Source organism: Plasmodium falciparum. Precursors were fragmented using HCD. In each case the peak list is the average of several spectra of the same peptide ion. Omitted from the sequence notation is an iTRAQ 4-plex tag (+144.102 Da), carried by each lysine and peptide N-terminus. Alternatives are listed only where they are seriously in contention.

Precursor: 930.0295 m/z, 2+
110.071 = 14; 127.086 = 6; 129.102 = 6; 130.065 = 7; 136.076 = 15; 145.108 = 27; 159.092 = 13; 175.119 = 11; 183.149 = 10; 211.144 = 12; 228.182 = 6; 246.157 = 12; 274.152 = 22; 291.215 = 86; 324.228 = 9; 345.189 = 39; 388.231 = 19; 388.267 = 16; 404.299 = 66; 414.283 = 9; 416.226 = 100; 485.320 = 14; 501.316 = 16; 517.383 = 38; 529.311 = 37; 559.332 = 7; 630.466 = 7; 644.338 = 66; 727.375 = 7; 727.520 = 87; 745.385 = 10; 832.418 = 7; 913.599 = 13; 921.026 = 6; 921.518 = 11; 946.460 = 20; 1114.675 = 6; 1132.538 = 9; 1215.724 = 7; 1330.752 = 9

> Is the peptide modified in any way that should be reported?
None.

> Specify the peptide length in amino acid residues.
Number of residues: 14.

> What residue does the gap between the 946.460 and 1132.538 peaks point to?
The distance between the peaks is 186.078, which fits the residue mass of tryptophan (W), 186.079.

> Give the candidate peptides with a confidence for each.
EAAIDTSNWPLLLK, 99%

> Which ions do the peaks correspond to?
{"y1 +K": 291.215, "y2 +L": 404.299, "y3 +L": 517.383, "y4 +L": 630.466, "y5 +P": 727.520, "y6 +W": 913.599, "y8 +SN": 1114.675, "y9 +T": 1215.724, "y10 +D": 1330.752, "b1 +E": 274.152, "b2 +A": 345.189, "b3 +A": 416.226, "b4 +I": 529.311, "b5 +D": 644.338, "b6 +T": 745.385, "b7 +S": 832.418, "b8 +N": 946.460, "b9 +W": 1132.538, "b6-18": 727.375, "a1": 246.157, "a3": 388.231, "a4": 501.316, "p-18^2": 921.026, "p-17^2": 921.518, "int. PL-28": 183.149, "int. PL": 211.144, "int. PLL": 324.228, "Imm-W": 159.092, "intact tag": 145.108}

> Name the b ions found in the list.
b1, b2, b3, b4, b5, b6, b7, b8 and b9.